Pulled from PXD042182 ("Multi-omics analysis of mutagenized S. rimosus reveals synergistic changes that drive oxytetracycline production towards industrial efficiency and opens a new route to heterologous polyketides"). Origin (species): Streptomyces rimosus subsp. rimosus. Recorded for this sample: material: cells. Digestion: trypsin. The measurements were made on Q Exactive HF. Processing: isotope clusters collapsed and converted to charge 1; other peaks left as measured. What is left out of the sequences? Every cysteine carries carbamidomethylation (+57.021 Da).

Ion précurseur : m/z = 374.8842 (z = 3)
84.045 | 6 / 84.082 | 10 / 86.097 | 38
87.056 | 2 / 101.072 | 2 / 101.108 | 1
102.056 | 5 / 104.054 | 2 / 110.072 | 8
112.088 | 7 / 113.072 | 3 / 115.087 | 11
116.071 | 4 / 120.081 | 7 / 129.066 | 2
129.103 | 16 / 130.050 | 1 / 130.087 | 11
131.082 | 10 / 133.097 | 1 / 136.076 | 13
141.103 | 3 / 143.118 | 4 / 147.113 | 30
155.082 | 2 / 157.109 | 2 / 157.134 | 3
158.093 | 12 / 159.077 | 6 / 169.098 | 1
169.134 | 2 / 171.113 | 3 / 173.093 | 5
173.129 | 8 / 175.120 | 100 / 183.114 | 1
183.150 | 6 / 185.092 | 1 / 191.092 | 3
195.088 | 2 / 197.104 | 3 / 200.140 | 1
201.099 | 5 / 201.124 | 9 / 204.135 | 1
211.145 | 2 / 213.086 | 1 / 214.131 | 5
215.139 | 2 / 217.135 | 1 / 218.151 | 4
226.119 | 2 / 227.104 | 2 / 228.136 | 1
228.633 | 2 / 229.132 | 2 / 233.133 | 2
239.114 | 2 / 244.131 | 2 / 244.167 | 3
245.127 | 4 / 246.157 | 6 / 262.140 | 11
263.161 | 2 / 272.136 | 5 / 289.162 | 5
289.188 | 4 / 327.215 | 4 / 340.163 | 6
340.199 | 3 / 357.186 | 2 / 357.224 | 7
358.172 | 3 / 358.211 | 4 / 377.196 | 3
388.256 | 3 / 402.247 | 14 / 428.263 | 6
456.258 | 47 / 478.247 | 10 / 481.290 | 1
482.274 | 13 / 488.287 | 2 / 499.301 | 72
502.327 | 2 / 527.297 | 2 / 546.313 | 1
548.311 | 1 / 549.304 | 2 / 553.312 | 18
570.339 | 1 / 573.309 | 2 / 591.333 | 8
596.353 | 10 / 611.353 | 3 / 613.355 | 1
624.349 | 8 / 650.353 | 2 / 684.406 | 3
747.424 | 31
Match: GRIEPAPLNR 0.99
Modifications: none
Molecular formula: C48H83N17O14
Calculated monoisotopic mass: 1121.6305 Da
Precursor mass error: +0.2 ppm
Explained intensity: 54%
Bond coverage: 8 of 9
Species: Streptomyces rimosus
Residues whose order the peaks leave open: G1-R2
Labelled peaks:
84.045,E-H2O immonium
86.097,L/I immonium
87.056,N immonium
102.056,E immonium
112.088,R-NH3 immonium
141.103,internal-PA-CO
157.109,y1-H2O
158.093,y1-NH3
169.098,internal-PA
175.120,y1
183.150,internal-PL-CO
197.104,b2-NH3
200.140,internal-LN-CO
211.145,internal-PL
214.131,b2
227.104,internal-EP
228.136,internal-LN
228.633,b4^2
272.136,y2-NH3
289.162,y2
327.215,b3
402.247,y3
428.263,a4
456.258,b4
481.290,y4-H2O
482.274,y4-NH3
499.301,y4
553.312,b5
570.339,y5
596.353,a6
624.349,b6